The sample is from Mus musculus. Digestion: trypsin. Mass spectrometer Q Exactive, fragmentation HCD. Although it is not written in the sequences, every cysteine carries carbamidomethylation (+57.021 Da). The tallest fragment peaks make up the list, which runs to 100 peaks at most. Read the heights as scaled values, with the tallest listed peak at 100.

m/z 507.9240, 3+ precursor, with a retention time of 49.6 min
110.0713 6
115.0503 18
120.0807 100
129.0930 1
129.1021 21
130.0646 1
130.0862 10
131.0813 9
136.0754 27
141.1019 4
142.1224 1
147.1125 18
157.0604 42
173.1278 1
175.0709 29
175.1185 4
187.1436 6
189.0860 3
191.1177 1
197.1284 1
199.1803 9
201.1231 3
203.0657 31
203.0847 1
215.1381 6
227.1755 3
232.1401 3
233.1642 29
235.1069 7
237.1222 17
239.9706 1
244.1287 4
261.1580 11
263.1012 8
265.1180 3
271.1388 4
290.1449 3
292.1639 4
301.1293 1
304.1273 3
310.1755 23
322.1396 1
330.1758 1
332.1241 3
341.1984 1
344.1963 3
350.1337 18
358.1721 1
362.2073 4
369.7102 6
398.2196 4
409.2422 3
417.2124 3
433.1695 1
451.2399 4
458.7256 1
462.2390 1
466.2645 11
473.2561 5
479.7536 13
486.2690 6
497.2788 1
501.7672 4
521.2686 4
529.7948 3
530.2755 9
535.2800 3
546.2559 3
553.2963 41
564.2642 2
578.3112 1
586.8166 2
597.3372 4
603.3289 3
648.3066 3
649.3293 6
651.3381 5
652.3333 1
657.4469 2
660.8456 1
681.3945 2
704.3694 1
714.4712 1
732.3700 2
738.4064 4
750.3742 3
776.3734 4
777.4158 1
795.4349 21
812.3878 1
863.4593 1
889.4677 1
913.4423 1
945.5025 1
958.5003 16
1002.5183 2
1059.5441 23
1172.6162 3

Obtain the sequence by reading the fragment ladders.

The precursor ion (m/z 507.9240, charge 3+) has a neutral mass of 1520.750 Da.

Reading the y ions from the C-terminus, with water plus a proton (19.018) as the start:
y1 147.1125: +128.0947 = K
y2 310.1755: +163.0630 = Y
y3 409.2422: +99.0667 = V
y4 466.2645: +57.0223 = G
y5 553.2963: +87.0318 = S
y 795.4349: +242.1386 = a gap consistent with E + L/I, or K + N
y 958.5003: +163.0654 = Y
y 1059.5441: +101.0438 = T
Subtracting the last y ion from MH+: 462.21 = residues not identified by this step

Reading the b ions from the N-terminus, with a proton (1.007) as the start:
b2 203.0657: +202.0584 = a gap consistent with A + M, or D + S
b3 350.1337: +147.0680 = F
b5 564.2642: +214.1305 = a gap consistent with L/I + T

Across the two ladders, b 350.1337 to the complement of y 1059.5441: 113.09 = L/I

So far the sequence reads [gap 202.0584]FLTY[gap 242.1386]SGVYK, with masses in place of the unread parts. Read L as L or I.

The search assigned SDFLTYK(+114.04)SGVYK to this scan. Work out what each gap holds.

202.0584: SD, 202.059 by calculation
242.1386: K(+114.04), 242.138 by calculation
Whole peptide: calculated 1520.751 Da, measured 1520.750.

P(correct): 99%
Fragment matches: 147.1125 is y_1+, 310.1755 is y_2+, 409.2422 is y_3+, 466.2645 is y_4+, 553.2963 is y_5+, 795.4349 is y_6+, 398.2196 is y_6++, 958.5003 is y_7+, 479.7536 is y_7++, 1059.5441 is y_8+, 530.2755 is y_8++, 586.8166 is y_9++, 203.0657 is b_2+, 350.1337 is b_3+, 564.2642 is b_5+, 129.1021 is y_1-H2O+, 130.0862 is y_1-NH3+, 292.1639 is y_2-H2O+, 777.4158 is y_6-H2O+, 521.2686 is y_8-H2O++, 332.1241 is b_3-H2O+, 546.2559 is b_5-H2O+, 175.0709 is a_2+, 322.1396 is a_3+, 187.1436 is LT-CO internal, 197.1284 is LT-H2O internal, 215.1381 is LT internal, 233.1642 is FL-CO internal, 235.1069 is DF-CO internal, 237.1222 is TY-CO internal, 244.1287 is SGV internal, 261.1580 is FL internal, 263.1012 is DF internal, 265.1180 is TY internal, 330.1758 is K(+114.04)S internal, 344.1963 is FLT-H2O internal, 362.2073 is FLT internal, 486.2690 is K(+114.04)SGV internal, 120.0807 is F immonium, 136.0754 is Y immonium